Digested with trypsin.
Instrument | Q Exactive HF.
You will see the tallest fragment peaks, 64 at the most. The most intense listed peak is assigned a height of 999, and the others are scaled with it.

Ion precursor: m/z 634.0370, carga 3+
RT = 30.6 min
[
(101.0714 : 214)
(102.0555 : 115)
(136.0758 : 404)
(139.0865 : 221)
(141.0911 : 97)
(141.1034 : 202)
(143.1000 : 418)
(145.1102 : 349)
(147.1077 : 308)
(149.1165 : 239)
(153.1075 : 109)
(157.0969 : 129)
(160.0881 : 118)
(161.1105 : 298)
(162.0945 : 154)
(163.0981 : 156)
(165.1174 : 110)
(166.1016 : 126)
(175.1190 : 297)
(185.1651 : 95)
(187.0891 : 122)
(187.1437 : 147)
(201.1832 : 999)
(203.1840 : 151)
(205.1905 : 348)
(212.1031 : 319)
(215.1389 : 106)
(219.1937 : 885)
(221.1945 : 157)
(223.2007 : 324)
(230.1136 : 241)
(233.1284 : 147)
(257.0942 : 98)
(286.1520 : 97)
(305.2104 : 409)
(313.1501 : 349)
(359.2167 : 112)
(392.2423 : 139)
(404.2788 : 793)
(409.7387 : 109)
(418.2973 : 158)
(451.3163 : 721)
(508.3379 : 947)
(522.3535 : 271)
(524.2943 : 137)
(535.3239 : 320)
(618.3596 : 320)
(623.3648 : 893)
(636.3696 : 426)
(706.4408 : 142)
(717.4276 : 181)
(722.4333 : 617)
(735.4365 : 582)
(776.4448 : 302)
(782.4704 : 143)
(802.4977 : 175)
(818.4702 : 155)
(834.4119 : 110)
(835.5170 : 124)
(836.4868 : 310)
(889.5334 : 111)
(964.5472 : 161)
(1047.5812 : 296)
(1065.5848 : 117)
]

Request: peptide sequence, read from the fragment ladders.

The neutral mass of the precursor (m/z 634.0370, 3+) is 1899.089 Da.

y fragments, read from the C-terminus, starting with one water and one proton (19.018):
y1 451.3163: +432.2985 = K(+304.21)
y2 508.3379: +57.0216 = G
y3 623.3648: +115.0269 = D
y4 722.4333: +99.0685 = V
y5 835.5170: +113.0837 = L/I
Remaining mass between the last y ion and MH+: 1064.58 = a stretch of undetermined residues

In the b series, reading runs from the N-terminus and begins at a proton (1.007):
b1 404.2788: +403.2715 = V with the terminal +304.21
b2 535.3239: +131.0451 = M
b3 636.3696: +101.0457 = T
b4 735.4365: +99.0669 = V
b5 836.4868: +101.0503 = T
b6 964.5472: +128.0604 = Q
b7 1065.5848: +101.0376 = T

The peptide [iTRAQ8plex]-VMTVTQTLVDGK[iTRAQ8plex] is the match, with a theoretical mass of 1899.096 Da. These steps cannot tell L from I.

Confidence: secure, 99%
Assignments: 451.3163: y1 +K[iTRAQ8plex]; 508.3379: y2 +G; 623.3648: y3 +D; 722.4333: y4 +V; 835.5170: y5 +L; 404.2788: b1 +[iTRAQ8plex]-V; 535.3239: b2 +M; 636.3696: b3 +T; 735.4365: b4 +V; 836.4868: b5 +T; 964.5472: b6 +Q; 1065.5848: b7 +T; 524.2943: y7-NH3^2; 618.3596: b3-H2O; 717.4276: b4-H2O; 818.4702: b5-H2O; 1047.5812: b7-H2O; 101.0714: Imm-Q; 305.2104: tag ion